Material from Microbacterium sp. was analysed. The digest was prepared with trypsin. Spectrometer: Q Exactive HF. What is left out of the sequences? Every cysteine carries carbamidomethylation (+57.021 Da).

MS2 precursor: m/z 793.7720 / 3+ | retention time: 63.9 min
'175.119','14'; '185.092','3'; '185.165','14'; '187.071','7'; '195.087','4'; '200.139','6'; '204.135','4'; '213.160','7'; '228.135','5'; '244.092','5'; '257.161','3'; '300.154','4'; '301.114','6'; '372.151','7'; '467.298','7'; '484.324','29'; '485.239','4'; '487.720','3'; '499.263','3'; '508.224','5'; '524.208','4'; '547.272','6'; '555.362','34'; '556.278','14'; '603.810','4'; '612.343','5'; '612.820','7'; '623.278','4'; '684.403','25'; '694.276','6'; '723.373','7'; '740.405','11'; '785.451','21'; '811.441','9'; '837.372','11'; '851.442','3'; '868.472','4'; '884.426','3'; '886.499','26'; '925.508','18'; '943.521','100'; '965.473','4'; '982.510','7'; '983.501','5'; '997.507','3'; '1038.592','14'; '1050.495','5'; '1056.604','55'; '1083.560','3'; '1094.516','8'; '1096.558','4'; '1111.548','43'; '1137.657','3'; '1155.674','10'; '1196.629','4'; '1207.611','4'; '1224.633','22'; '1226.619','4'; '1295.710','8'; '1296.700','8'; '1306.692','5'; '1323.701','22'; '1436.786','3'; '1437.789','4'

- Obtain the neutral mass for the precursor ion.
  The calculation (m/z − 1.00728) × 3 returns 2378.294 Da.

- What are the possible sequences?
  QVDRLQAGGGELVIGTTEAPIVR
Match confidence: 99%
Also possible: none

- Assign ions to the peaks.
  m/z 175.119: y1
m/z 185.165: int(LV-CO)
m/z 187.071: int(GE)
m/z 200.139: a2
m/z 213.160: int(LV)
m/z 228.135: b2
m/z 244.092: int(GGE)
m/z 257.161: y2-NH3
m/z 300.154: int(GEL)
m/z 301.114: int(GGGE)
m/z 467.298: y4-NH3
m/z 484.324: y4
m/z 499.263: b4
m/z 547.272: b11-H2O^2+
m/z 555.362: y5
m/z 556.278: b11^2+
m/z 603.810: b12-H2O^2+
m/z 612.343: b5
m/z 612.820: b12^2+
m/z 684.403: y6
m/z 723.373: b6-NH3
m/z 740.405: b6
m/z 785.451: y7
m/z 811.441: b7
m/z 851.442: b8-NH3
m/z 886.499: y8
m/z 925.508: y9-H2O
m/z 943.521: y9
m/z 965.473: b10-NH3
m/z 982.510: b10
m/z 1038.592: y10-H2O
m/z 1056.604: y10
m/z 1083.560: a11
m/z 1094.516: b11-NH3
m/z 1111.548: b11
m/z 1137.657: y11-H2O
m/z 1155.674: y11
m/z 1207.611: b12-NH3
m/z 1224.633: b12
m/z 1295.710: a13
m/z 1323.701: b13
m/z 1436.786: b14
m/z 1437.789: y14-NH3

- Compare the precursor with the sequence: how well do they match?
  The m/z should be 793.7712 in theory, so the error is +1.0 ppm.